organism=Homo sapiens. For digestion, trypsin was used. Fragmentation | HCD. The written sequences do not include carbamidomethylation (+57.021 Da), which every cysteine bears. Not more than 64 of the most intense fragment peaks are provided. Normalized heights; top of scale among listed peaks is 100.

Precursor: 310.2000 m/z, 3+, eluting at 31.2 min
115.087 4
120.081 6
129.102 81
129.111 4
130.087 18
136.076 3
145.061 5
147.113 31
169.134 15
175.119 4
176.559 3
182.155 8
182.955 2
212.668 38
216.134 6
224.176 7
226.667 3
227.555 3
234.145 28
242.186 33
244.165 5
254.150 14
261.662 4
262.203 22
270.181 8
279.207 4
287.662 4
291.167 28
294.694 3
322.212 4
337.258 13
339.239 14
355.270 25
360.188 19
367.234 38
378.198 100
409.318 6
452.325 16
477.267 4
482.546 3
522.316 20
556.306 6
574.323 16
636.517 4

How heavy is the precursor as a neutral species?
The neutral mass is 927.578 Da, from (m/z − 1.00728) × 3.

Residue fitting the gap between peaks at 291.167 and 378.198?
The observed gap, 87.031, agrees with the residue mass of serine (S), 87.032.

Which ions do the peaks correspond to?
129.10: y1-H2O, 130.09: y1-NH3, 145.06: int(SG), 147.11: y1, 169.13: b3-H2O++, 216.13: y2-H2O, 224.18: b2-H2O, 226.67: b4++, 234.15: y2, 242.19: b2, 287.66: y6++, 291.17: y3, 337.26: b3-H2O, 339.24: int(KIP), 355.27: b3, 360.19: y4-H2O, 378.20: y4, 452.33: b4, 477.27: y5, 556.31: y6-H2O, 574.32: y6

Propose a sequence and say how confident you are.
1) LKIPVSGSK	0.99

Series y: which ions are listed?
y1, y2, y3, y4, y5 and y6.

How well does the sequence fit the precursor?
That is an error of +3.1 ppm, since the calculated m/z is 310.1990.